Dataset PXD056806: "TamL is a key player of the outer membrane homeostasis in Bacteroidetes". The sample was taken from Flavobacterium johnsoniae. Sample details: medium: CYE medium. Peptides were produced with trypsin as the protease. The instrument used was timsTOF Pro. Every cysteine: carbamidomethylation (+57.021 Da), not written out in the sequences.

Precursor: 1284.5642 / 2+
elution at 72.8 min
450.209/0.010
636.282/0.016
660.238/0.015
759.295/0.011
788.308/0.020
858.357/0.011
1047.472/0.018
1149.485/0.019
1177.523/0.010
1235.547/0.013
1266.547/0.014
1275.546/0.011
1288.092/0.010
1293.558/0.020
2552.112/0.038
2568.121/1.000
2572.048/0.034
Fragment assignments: [(450.209, "y4"), (636.282, "y6"), (660.238, "b6-17"), (788.308, "b8-17"), (1047.472, "b10"), (1275.546, "precursor-18^2"), (2568.121, "precursor")]
Putative IDs:
#1 GTICNMGAEIGATTSTFGYDASMGR [tentative, 60%]
Observed mass: 2567.114 Da